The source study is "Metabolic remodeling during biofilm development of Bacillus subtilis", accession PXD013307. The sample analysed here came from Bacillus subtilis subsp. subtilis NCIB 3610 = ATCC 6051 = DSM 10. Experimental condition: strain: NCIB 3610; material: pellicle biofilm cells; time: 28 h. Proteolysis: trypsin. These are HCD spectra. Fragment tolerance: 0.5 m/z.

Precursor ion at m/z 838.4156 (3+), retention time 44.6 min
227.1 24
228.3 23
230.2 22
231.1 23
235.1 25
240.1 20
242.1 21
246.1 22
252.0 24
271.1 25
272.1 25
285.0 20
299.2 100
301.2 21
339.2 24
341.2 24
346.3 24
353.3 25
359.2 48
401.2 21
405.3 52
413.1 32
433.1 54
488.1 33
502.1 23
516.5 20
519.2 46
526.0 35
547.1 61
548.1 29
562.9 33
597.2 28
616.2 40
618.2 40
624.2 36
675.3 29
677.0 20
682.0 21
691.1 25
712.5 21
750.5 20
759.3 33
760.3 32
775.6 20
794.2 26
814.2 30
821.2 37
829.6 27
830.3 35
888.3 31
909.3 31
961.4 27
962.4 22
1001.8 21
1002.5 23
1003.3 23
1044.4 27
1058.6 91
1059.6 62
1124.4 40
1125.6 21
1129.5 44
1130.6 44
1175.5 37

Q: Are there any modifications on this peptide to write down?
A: Affirmative: butyrylation on K16.

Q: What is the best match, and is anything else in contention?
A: LGQVNGETQYALDYFK(but)QESPR (highly likely, 85%)

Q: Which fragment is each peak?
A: 271.1: a3, 272.1: y2, 299.2: b3, 341.2: y3-H2O, 359.2: y3, 488.1: y4, 562.9: y8²⁺, 616.2: y5, 677.0: y10²⁺, 712.5: y11²⁺, 794.2: y12²⁺, 814.2: y6, 961.4: y7, 1001.8: y16²⁺, 1058.6: y17²⁺, 1124.4: y8, 1125.6: y8 isotope

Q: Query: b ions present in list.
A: b3.

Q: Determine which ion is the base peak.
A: At m/z 299.2 the ion is b3, which denotes the first 3 residues (LGQ), charge 1+.

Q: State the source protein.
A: Manganese-dependent inorganic pyrophosphatase (ppaC, P37487), residues 39 to 59.